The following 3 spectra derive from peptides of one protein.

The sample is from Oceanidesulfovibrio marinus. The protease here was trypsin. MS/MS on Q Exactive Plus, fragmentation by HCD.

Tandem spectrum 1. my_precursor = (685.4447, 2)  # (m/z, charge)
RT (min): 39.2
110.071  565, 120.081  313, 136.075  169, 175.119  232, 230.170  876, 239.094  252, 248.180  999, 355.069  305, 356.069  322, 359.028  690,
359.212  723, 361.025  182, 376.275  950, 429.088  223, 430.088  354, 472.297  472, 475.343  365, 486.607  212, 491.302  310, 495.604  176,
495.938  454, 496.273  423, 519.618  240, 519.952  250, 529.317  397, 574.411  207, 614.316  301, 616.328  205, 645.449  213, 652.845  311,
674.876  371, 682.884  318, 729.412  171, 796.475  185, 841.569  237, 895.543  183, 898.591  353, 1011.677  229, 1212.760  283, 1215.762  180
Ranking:
1) (tmt)-ELGPVAVVK(tmt), firm, 99%
Peak identities: 230.170: cleaved tag, 359.212: b1, 376.275: y1, 472.297: b2, 475.343: y2, 529.317: b3, 574.411: y3, 645.449: y4, 796.475: b6, 841.569: y6, 895.543: b7, 898.591: y7, 1011.677: y8

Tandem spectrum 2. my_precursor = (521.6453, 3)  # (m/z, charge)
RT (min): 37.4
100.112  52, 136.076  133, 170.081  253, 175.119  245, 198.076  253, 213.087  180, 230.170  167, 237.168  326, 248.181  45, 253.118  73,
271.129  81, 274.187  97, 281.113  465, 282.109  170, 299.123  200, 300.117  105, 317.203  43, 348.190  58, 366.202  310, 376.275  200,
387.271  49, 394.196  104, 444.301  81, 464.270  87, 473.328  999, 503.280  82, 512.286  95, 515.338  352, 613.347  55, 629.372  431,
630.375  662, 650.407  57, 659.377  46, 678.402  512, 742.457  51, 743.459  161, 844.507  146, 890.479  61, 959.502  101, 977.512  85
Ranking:
1) (tmt)-TIAYPDSLPK(tmt), firm, 99%
Peak identities: 136.076: Y immonium, 230.170: cleaved tag, 237.168: y2(2+), 282.109: internal PDS-H2O, 300.117: internal PDS, 348.190: internal IAY, 376.275: y1, 444.301: b2, 473.328: y2, 515.338: b3, 650.407: a4, 678.402: b4, 890.479: b6, 959.502: b7-H2O, 977.512: b7

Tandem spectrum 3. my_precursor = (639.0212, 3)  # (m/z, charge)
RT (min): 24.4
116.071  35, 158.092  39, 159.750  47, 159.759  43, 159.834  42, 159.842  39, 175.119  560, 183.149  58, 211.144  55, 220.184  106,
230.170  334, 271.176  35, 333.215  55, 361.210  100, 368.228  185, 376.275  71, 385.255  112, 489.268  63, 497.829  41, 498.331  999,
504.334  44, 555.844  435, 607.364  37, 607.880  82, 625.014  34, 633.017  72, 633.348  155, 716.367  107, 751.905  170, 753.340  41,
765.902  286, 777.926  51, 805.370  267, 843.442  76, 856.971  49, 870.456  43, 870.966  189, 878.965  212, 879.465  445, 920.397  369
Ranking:
1) (tmt)-MQNSDDK(tmt)PGVPLR, firm, 99%
Peak identities: 158.092: y1-NH3, 175.119: y1, 183.149: internal PL-CO, 211.144: internal PL, 230.170: cleaved tag, 271.176: y5(2+), 333.215: a1, 361.210: b1, 368.228: y3-NH3, 385.255: y3, 489.268: b2, 498.331: y7(2+), 555.844: y8(2+), 633.017: prec-H2O(3+), 633.348: prec-NH3(3+), 716.367: b9(2+), 765.902: b10(2+), 777.926: y12(2+), 805.370: b5, 870.966: b12(2+), 920.397: b6

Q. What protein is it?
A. Acetate--CoA ligase (acs, A0ABX6NGL9).

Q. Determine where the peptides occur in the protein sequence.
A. MQNSDDKPGVPLR (1-13), ELGPVAVVK (610-618), TIAYPDSLPK (619-628).

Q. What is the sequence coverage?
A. Covered: 32 of 656 residues = 5%.